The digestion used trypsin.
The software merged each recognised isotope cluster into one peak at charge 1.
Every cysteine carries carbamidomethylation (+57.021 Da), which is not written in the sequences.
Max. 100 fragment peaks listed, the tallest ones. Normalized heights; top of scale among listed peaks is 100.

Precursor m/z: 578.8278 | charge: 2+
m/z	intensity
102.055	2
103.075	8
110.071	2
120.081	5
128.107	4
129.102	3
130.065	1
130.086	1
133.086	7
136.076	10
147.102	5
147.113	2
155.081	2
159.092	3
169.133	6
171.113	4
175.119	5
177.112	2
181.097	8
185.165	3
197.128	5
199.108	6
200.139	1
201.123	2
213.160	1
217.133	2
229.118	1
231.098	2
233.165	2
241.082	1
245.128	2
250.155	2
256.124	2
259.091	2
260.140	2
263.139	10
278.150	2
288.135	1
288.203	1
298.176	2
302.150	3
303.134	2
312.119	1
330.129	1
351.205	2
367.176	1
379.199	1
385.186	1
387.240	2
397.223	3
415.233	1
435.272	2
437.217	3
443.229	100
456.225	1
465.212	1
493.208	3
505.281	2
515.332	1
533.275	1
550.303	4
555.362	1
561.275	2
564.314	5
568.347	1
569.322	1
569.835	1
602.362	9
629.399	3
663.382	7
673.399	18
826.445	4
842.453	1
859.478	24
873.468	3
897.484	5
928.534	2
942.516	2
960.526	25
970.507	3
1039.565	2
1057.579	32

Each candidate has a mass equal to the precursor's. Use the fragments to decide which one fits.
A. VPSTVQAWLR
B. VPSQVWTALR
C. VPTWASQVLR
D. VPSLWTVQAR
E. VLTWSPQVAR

Option: C; peptide: VPTWASQVLR.

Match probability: 0.99
Fragment annotation: 175.12 y1, 288.20 y2, 515.33 y4, 602.36 y5, 673.40 y6, 859.48 y7, 960.53 y8, 1057.58 y9, 197.13 b2, 298.18 b3, 842.45 y7-NH3, 942.52 y8-H2O, 1039.57 y9-H2O, 169.13 a2, 367.18 internal PTW-H2O, 385.19 internal PTW, 456.23 internal PTWA, 159.09 Imm-W